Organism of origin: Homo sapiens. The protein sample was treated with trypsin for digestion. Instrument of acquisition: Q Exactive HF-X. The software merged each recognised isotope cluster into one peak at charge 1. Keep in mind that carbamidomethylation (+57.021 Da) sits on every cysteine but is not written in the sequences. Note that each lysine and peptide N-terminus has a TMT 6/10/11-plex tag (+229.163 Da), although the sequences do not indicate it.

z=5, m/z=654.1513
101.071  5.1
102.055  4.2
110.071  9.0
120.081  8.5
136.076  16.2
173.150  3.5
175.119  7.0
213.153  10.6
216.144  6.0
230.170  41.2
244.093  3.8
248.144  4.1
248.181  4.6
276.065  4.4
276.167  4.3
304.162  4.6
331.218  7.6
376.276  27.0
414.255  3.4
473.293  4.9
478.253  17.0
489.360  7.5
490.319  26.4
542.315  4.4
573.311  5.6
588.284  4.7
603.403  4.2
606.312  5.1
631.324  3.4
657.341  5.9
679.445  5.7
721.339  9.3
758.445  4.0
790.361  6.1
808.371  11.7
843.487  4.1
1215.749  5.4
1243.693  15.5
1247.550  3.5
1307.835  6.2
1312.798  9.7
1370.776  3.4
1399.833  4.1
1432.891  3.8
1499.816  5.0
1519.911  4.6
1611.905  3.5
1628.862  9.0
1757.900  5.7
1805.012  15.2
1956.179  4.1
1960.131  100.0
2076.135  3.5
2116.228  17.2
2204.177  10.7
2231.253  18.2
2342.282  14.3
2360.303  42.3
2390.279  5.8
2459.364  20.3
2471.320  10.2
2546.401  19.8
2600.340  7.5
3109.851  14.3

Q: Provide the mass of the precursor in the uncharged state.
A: Taking the proton mass 1.00728 off the m/z and then multiplying by 5 gives 3265.720 Da.

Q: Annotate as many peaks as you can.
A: Imm-Q (101.071); Imm-E (102.055); Imm-F (120.081); Imm-Y (136.076); cleaved tag (230.170); int. QD (244.093); b(1) (331.218); y(1) (376.276); b(2)-CH4SO (414.255); y(2)-NH3 (473.293); b(2) (478.253); y(2) (490.319); b(3)-CH4SO (542.315); y(3) (603.403); b(3) (606.312); b(4)-CH4SO (657.341); b(4) (721.339); b(5)-H2O (790.361); b(5) (808.371); y(9) (1611.905); y(11) (2116.228); y(12) (2231.253); y(13)-H2O (2342.282); y(13) (2360.303); y(14) (2459.364); y(15) (2546.401); b(16)-CH4SO (2600.340)

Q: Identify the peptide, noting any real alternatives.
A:
- TM[+15.9949]QDSVEDFKTKYEEEINK, 99%

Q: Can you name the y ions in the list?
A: y1, y2, y3, y9, y11, y12, y13, y14 and y15.

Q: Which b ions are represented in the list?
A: b1, b2, b3, b4 and b5.

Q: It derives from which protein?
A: Keratin, type II cytoskeletal 4 (KRT4, P19013), residues 215 to 233.